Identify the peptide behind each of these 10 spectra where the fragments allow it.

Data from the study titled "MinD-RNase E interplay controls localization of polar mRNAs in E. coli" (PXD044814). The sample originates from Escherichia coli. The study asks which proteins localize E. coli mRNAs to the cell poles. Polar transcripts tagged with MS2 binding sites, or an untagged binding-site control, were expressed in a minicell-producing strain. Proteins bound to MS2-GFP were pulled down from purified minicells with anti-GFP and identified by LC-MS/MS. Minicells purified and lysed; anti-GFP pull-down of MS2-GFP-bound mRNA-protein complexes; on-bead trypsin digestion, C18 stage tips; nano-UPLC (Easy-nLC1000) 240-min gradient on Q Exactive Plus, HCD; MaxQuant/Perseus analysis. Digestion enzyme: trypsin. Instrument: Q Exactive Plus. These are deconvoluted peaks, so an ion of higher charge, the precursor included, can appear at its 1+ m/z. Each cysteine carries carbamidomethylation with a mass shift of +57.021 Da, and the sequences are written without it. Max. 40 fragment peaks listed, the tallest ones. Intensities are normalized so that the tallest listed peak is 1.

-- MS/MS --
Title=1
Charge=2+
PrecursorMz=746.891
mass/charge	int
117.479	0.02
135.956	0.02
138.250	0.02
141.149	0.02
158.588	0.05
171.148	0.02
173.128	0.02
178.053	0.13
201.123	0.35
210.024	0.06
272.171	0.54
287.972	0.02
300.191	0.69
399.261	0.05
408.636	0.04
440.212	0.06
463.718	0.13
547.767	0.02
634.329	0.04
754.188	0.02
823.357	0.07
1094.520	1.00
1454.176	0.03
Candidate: SIVVPAPEAQNDPR
Probability: 0.90
Cleavages seen: 5 of 13
Protein's organism: Escherichia coli
Fragment annotation: 173.128 a2, 201.123 b2, 272.171 y2, 300.191 b3, 399.261 b4, 463.718 y8(2+), 547.767 y10(2+), 1094.520 y10

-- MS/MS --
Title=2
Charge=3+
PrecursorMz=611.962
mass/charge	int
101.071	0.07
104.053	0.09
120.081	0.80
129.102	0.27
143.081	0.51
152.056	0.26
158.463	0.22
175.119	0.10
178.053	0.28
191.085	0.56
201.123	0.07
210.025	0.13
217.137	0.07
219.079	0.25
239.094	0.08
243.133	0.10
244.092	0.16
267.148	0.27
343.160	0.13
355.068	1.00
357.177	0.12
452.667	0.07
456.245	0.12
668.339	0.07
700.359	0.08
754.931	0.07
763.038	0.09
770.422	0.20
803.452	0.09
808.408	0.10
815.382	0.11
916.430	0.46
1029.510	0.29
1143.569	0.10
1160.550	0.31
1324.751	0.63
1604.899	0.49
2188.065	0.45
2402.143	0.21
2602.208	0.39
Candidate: SMLENVMLTDSVETHK
Probability: 0.90
Cleavages seen: 6 of 15
Protein's organism: Escherichia coli
Fragment annotation: 104.053 imm M, 129.102 y1-H2O, 191.085 a2, 219.079 b2, 267.148 y2-NH3, 343.160 internal-ENV, 357.177 internal-LEN, 456.245 internal-LENV, 700.359 y6, 808.408 y14(2+), 815.382 y7, 916.430 y8, 1029.510 y9, 1160.550 y10

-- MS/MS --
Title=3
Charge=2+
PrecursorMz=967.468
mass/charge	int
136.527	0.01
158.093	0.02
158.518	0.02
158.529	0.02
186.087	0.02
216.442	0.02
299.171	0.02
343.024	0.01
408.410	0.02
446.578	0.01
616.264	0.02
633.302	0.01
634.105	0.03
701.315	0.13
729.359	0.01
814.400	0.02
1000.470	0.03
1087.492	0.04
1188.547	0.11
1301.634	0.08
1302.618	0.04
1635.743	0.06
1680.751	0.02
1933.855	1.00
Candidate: NAIGNYITSGELPDENAR
Probability: 0.90
Cleavages seen: 8 of 17
Protein's organism: Escherichia coli
Fragment annotation: 158.093 a2, 186.087 b2, 299.171 b3, 616.264 b6-NH3, 633.302 b6, 701.315 y6, 729.359 b7-NH3, 814.400 y7, 1000.470 y9, 1087.492 y10, 1188.547 y11, 1301.634 y12, 1635.743 y15

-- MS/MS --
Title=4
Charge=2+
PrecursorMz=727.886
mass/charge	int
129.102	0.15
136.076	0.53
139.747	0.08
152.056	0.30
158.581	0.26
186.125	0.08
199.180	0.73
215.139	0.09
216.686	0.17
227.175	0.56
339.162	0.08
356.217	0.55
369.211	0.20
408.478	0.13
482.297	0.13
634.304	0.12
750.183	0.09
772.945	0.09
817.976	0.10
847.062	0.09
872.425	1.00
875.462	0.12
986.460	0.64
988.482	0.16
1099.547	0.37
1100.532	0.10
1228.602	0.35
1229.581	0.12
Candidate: IIEINPEEGWVR
Probability: 0.90
Cleavages seen: 4 of 11
Protein's organism: Escherichia coli
Fragment annotation: 199.180 a2, 227.175 b2, 356.217 b3, 872.425 y7, 986.460 y8, 1099.547 y9, 1228.602 y10

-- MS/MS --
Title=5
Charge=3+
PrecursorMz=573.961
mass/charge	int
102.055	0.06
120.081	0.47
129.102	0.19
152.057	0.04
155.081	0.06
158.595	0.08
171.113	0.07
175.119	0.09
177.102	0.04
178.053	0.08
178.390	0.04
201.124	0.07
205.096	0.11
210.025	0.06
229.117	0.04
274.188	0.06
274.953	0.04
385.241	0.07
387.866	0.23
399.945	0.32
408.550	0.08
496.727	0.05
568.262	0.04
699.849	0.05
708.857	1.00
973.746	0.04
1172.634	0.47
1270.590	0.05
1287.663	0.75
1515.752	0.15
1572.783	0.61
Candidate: FGVEDGSVEGLRAEVR
Probability: 0.90
Cleavages seen: 7 of 15
Protein's organism: Escherichia coli
Fragment annotation: 102.055 imm E, 120.081 imm F, 171.113 internal-GL, 175.119 y1, 177.102 a2, 201.124 internal-VE-CO, 205.096 b2, 229.117 internal-VE, 274.188 y2, 699.849 y13-H2O(2+), 708.857 y13(2+), 1172.634 y11, 1287.663 y12, 1515.752 y14, 1572.783 y15

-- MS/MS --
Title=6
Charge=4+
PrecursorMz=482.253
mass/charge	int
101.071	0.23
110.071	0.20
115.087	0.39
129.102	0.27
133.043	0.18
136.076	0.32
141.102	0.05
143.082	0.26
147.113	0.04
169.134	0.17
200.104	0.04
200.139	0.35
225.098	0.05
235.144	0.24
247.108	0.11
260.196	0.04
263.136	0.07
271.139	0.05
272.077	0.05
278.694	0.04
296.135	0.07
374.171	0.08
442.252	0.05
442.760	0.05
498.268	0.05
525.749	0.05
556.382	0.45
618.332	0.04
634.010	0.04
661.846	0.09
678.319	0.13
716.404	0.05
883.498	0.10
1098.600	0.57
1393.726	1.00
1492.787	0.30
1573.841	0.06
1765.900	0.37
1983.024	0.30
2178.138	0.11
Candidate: KAFSDALGNQVRDMFVK
Probability: 0.60
Competing matches: something else [0.40]
Fragment annotation: 101.071 imm Q, 129.102 y1-H2O, 147.113 y1, 200.139 b2, 1492.787 y13

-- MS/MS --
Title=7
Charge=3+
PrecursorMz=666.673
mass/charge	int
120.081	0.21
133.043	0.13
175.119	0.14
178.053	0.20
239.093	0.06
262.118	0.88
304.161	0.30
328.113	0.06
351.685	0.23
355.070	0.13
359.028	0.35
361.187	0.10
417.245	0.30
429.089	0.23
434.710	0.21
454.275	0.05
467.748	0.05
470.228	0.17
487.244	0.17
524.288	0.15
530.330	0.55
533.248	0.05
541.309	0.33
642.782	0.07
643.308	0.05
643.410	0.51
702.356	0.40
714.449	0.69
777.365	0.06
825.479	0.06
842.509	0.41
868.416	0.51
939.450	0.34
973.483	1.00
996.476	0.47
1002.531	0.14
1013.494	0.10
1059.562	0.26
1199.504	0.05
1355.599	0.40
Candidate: RPSLSPDDAGCQALLIER
Probability: 0.99
Cleavages seen: 12 of 17
Protein's organism: Escherichia coli
Fragment annotation: 133.043 imm C(cam), 175.119 y1, 304.161 y2, 328.113 internal-PDD, 417.245 y3, 434.710 b8(2+), 454.275 b4, 470.228 b9(2+), 524.288 b5-NH3, 530.330 y4, 541.309 b5, 642.782 b12(2+), 643.410 y5, 714.449 y6, 825.479 y7-NH3, 842.509 y7, 868.416 b8, 939.450 b9, 996.476 b10, 1002.531 y8, 1059.562 y9, 1355.599 b13

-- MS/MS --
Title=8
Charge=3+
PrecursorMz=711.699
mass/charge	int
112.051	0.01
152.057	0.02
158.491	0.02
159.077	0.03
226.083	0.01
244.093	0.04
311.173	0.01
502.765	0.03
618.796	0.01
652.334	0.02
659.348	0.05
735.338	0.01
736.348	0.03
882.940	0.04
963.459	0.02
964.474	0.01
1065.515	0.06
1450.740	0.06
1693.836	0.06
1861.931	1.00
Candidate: SALPAGWFIADKSGAGERGSR
Probability: 0.90
Cleavages seen: 7 of 20
Protein's organism: Escherichia coli
Fragment annotation: 159.077 b2, 502.765 y10(2+), 652.334 y13(2+), 882.940 y17(2+), 1450.740 y14, 1693.836 y16, 1861.931 y18

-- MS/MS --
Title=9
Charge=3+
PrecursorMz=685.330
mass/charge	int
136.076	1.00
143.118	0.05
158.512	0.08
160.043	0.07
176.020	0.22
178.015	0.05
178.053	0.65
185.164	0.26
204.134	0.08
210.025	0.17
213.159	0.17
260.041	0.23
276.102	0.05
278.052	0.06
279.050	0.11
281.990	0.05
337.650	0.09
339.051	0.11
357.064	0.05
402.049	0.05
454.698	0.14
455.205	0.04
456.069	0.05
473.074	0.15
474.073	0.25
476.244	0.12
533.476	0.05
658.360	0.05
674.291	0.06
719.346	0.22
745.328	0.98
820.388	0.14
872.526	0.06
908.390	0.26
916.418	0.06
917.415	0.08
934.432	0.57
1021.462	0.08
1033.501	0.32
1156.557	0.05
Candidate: M(+15.99)QAAGAQAYLVNTGWNGTGK
Probability: 0.99
Cleavages seen: 10 of 19
Protein's organism: Escherichia coli
Fragment annotation: 136.076 imm Y, 185.164 internal-LV-CO, 204.134 y2, 213.159 internal-LV, 276.102 b2, 476.244 y5, 674.291 b7, 719.346 y7, 745.328 b8, 820.388 y8, 908.390 b9, 916.418 y9-H2O, 917.415 y9-NH3, 934.432 y9, 1021.462 b10, 1033.501 y10

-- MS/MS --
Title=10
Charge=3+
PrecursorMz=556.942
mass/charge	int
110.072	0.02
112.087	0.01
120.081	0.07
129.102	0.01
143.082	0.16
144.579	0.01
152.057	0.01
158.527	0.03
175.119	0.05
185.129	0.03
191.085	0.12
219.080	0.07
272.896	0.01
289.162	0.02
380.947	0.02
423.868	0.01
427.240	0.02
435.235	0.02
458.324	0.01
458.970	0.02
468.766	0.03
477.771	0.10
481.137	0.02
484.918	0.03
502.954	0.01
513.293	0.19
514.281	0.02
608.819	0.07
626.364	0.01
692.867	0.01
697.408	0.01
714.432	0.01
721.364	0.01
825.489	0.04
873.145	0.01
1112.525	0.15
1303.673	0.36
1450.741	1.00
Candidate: SMFSGEKINRTENR
Probability: 0.90
Cleavages seen: 5 of 13
Protein's organism: Escherichia coli
Fragment annotation: 112.087 imm R-NH3, 120.081 imm F, 175.119 y1, 191.085 a2, 219.080 b2, 289.162 y2, 608.819 y10(2+), 1303.673 y11, 1450.741 y12